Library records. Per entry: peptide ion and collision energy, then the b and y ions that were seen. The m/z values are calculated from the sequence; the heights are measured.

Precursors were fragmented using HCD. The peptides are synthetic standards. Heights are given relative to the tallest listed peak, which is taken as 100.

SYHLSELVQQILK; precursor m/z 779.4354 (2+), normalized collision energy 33
BEGIN PEAKS
    147.1128 | 26% (y1)
    260.1969 | 24% (y2)
    373.2809 | 9% (y3)
    388.1616 | 100% (b3)
    465.2400 | 3% (b8 2+)
    501.2456 | 21% (b4)
    501.3395 | 9% (y4)
    529.2693 | 2% (b9 2+)
    588.2776 | 7% (b5)
    593.2986 | 3% (b10 2+)
    629.3981 | 12% (y5)
    654.3877 | 23% (y11 2+)
    717.3203 | 10% (b6)
    728.4665 | 11% (y6)
    830.4043 | 24% (b7)
    841.5505 | 12% (y7)
    929.4727 | 19% (b8)
    970.5931 | 9% (y8)
    1057.5312 | 6% (b9)
    1057.6252 | 63% (y9)
    1170.7092 | 41% (y10)
    1185.5898 | 13% (b10)
    1298.6740 | 5% (b11)
    1307.7682 | 6% (y11)
END PEAKS

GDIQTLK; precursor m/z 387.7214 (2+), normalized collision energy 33
BEGIN PEAKS
    147.1128 | 69% (y1)
    173.0557 | 100% (b2)
    260.1969 | 39% (y2)
    286.1397 | 9% (b3)
    489.3031 | 80% (y4)
    602.3872 | 43% (y5)
END PEAKS

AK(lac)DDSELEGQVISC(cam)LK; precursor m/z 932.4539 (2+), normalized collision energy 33
BEGIN PEAKS
    147.1128 | 30% (y1)
    260.1969 | 24% (y2)
    272.1605 | 100% (b2)
    387.1874 | 42% (b3)
    502.2144 | 24% (b4)
    718.2890 | 12% (b6)
    831.3730 | 10% (b7)
    904.4921 | 10% (y8)
END PEAKS

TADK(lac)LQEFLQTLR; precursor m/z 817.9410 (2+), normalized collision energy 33
BEGIN PEAKS
    173.0921 | 18% (b2)
    175.1190 | 19% (y1)
    288.1190 | 8% (b3)
    288.2030 | 9% (y2)
    389.2507 | 18% (y3)
    488.2351 | 23% (b4)
    517.3093 | 24% (y4)
    574.3271 | 1% (y9 2+)
    601.3192 | 8% (b5)
    630.3933 | 22% (y5)
    729.3777 | 2% (b6)
    777.4617 | 38% (y6)
    858.4203 | 2% (b7)
    906.5043 | 56% (y7)
    1005.4888 | 2% (b8)
    1034.5629 | 100% (y8)
    1147.6470 | 69% (y9)
    1347.7631 | 9% (y10)
    1462.7900 | 10% (y11)
END PEAKS

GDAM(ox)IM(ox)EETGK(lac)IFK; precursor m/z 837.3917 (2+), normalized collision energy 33
BEGIN PEAKS
    147.1128 | 32% (y1)
    173.0557 | 8% (b2)
    244.0928 | 100% (b3)
    294.1812 | 65% (y2)
    391.1282 | 78% (b4)
    407.2653 | 34% (y3)
    504.2122 | 16% (b5)
    585.7892 | 3% (y9 2+)
    607.3813 | 10% (y4)
    642.3312 | 9% (y10 2+)
    651.2477 | 5% (b6)
    664.4028 | 34% (y5)
    765.4505 | 46% (y6)
    894.4931 | 42% (y7)
    1023.5357 | 73% (y8)
    1170.5710 | 95% (y9)
    1283.6552 | 48% (y10)
END PEAKS

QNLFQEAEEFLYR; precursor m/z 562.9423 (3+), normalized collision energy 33
BEGIN PEAKS
    175.1190 | 36% (y1)
    226.1368 | 2% (y3 2+)
    243.1088 | 23% (b2)
    299.6710 | 5% (y4 2+)
    338.1823 | 81% (y2)
    356.1928 | 48% (b3)
    451.2664 | 59% (y3)
    503.2613 | 31% (b4)
    598.3348 | 99% (y4)
    631.3198 | 22% (b5)
    727.3774 | 100% (y5)
    760.3624 | 22% (b6)
    831.3995 | 6% (b7)
    856.4199 | 98% (y6)
    927.4570 | 34% (y7)
    960.4421 | 4% (b8)
    1056.4996 | 15% (y8)
    1089.4847 | 3% (b9)
END PEAKS

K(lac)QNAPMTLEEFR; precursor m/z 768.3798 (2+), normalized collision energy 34
BEGIN PEAKS
    175.1190 | 11% (y1)
    322.1874 | 13% (y2)
    329.1819 | 30% (b2)
    443.2249 | 24% (b3)
    451.2299 | 9% (y3)
    511.7524 | 2% (y8 2+)
    514.2620 | 17% (b4)
    580.2725 | 7% (y4)
    693.3566 | 5% (y5)
    794.4043 | 10% (y6)
    925.4448 | 5% (y7)
    1022.4976 | 100% (y8)
    1093.5347 | 26% (y9)
    1207.5776 | 61% (y10)
    1335.6361 | 6% (y11)
END PEAKS

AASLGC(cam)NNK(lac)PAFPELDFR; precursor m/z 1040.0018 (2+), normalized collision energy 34
BEGIN PEAKS
    143.0815 | 4% (b2)
    175.1190 | 26% (y1)
    230.1135 | 6% (b3)
    322.1874 | 60% (y2)
    437.2143 | 5% (y3)
    550.2984 | 6% (y4)
    679.3409 | 3% (y5)
    760.3806 | 2% (y12 2+)
    776.3937 | 45% (y6)
    923.4622 | 12% (y7)
    994.4993 | 7% (y8)
    1091.5520 | 100% (y9)
    1291.6681 | 9% (y10)
    1405.7111 | 5% (y11)
    1519.7540 | 9% (y12)
END PEAKS

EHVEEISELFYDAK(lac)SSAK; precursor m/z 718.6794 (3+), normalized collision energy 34
BEGIN PEAKS
    147.1128 | 16% (y1)
    218.1499 | 9% (y2)
    267.1088 | 18% (b2)
    305.1819 | 14% (y3)
    332.1872 | 4% (y6 2+)
    366.1772 | 20% (b3)
    369.1768 | 4% (b6 2+)
    392.2140 | 43% (y4)
    471.2324 | 4% (y8 2+)
    477.2142 | 11% (b8 2+)
    495.2198 | 12% (b4)
    544.7666 | 2% (y9 2+)
    592.3301 | 24% (y5)
    624.2624 | 36% (b5)
    663.3672 | 47% (y6)
    709.3459 | 6% (y12 2+)
    737.3464 | 44% (b6)
    778.3941 | 88% (y7)
    824.3785 | 15% (b7)
    881.9122 | 3% (b14 2+)
    925.4282 | 7% (b15 2+)
    941.4575 | 100% (y8)
    953.4211 | 63% (b8)
    1066.5051 | 43% (b9)
    1088.5259 | 54% (y9)
    1201.6100 | 7% (y10)
    1213.5735 | 10% (b10)
    1330.6525 | 2% (y11)
END PEAKS